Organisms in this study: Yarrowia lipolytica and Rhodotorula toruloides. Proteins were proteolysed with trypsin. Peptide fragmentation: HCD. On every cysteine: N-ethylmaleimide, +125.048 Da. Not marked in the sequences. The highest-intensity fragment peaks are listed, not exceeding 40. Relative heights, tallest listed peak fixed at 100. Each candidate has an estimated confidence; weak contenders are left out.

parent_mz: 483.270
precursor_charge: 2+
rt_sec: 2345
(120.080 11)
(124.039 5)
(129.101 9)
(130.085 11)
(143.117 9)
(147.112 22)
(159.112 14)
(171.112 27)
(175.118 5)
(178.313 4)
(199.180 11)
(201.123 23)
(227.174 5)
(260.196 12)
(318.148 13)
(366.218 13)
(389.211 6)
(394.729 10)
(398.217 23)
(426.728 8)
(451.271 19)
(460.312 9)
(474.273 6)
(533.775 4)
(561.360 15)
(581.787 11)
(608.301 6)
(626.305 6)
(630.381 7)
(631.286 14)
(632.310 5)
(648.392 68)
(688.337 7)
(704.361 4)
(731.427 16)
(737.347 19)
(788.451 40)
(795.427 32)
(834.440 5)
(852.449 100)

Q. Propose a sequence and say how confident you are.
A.
#1 LGM(ox)STSLLK (99%)

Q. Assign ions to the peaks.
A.
147.112,y1
260.196,y2
460.312,y4
561.360,y5
648.392,y6
795.427,y7
398.217,y7(2+)
852.449,y8
426.728,y8(2+)
171.112,b2
318.148,b3
129.101,y1-H2O
130.085,y1-NH3
630.381,y6-H2O
731.427,y7-CH4SO
366.218,y7-CH4SO(2+)
389.211,y7-H2O(2+)
788.451,y8-CH4SO
834.440,y8-H2O
394.729,y8-CH4SO(2+)
688.337,b7-H2O
143.117,a2
451.271,p-CH4SO(2+)
199.180,LL-CO internal
201.123,SL internal
227.174,LL internal

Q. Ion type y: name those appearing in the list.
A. y1, y2, y4, y5, y6, y7 and y8.

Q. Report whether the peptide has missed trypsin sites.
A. No missed cleavages.